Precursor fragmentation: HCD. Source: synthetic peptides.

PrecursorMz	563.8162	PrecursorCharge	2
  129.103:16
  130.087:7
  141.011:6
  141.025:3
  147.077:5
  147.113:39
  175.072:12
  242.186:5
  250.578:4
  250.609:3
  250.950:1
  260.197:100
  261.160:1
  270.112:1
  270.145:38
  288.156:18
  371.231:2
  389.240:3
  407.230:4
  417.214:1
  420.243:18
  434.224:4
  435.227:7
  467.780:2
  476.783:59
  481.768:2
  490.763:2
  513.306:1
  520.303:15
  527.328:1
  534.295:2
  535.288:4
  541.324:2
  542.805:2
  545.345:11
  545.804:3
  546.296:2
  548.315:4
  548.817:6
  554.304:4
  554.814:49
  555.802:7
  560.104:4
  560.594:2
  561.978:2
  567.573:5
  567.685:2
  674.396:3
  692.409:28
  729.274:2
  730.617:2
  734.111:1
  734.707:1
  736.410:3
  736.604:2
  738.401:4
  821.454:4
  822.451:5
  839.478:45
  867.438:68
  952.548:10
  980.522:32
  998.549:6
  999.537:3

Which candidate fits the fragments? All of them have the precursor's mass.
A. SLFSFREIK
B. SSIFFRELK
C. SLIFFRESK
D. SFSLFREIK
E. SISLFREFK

Candidate B, SSIFFRELK.

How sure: 0.99
Matched peaks: 147.113 -> y1, 260.197 -> y2, 389.240 -> y3, 545.345 -> y4, 692.409 -> y5, 839.478 -> y6, 420.243 -> y6++, 476.783 -> y7++, 520.303 -> y8++, 175.072 -> b2, 288.156 -> b3, 435.227 -> b4, 738.401 -> b6, 867.438 -> b7, 434.224 -> b7++, 980.522 -> b8, 490.763 -> b8++, 129.103 -> y1-H2O, 130.087 -> y1-NH3, 242.186 -> y2-H2O, 371.231 -> y3-H2O, 527.328 -> y4-H2O, 674.396 -> y5-H2O, 822.451 -> y6-NH3, 467.780 -> y7-H2O++, 270.145 -> b3-H2O, 417.214 -> b4-H2O, 147.077 -> a2, 407.230 -> a4, 554.814 -> parent-H2O++, 261.160 -> internal IF